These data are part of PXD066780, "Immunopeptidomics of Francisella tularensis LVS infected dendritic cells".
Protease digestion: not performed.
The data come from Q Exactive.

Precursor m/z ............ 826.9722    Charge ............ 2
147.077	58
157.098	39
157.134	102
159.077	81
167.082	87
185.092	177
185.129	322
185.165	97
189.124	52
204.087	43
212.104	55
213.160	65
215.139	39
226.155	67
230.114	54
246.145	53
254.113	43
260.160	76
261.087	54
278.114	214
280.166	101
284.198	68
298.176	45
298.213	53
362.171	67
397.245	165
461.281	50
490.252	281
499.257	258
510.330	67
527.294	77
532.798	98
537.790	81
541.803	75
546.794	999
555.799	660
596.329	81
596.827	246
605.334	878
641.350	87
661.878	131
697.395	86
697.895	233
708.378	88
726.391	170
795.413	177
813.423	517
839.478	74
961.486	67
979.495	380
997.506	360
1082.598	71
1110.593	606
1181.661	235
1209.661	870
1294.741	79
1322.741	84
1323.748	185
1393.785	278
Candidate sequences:
1. ELQRQASPSIVIALAG (0.99)
Modified residues: none
Calculated monoisotopic mass: 1651.9257 Da
Explained intensity: 85%
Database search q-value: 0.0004
From protein: Ras-related protein Rab-5B (Rab5b, P61021)
Protein positions: 117-132
Taxon: Mus musculus
Observed mass: 1651.930 Da
Annotation:
  147.077 y2
  260.160 y3
  527.294 b4
  726.391 b6
  813.423 b7
  997.506 b9
  499.257 b9++
  1110.593 b10
  555.799 b10++
  1209.661 b11
  605.334 b11++
  1322.741 b12
  661.878 b12++
  1393.785 b13
  697.395 b13++
  708.378 b6-H2O
  795.413 b7-H2O
  979.495 b9-H2O
  490.252 b9-H2O++
  546.794 b10-H2O++
  596.329 b11-H2O++
  596.827 b11-NH3++
  215.139 a2
  1082.598 a10
  1181.661 a11
  1294.741 a12
  157.098 internal SP-CO
  157.134 internal IA-CO
  159.077 internal AS
  167.082 internal SP-H2O
  185.092 internal SP
  185.129 internal IA
  185.165 internal IV-CO
  213.160 internal IV
  280.166 internal PSI-H2O
  284.198 internal VIA
  298.176 internal PSI
  298.213 internal IAL
  397.245 internal PSIV
  510.330 internal PSIVI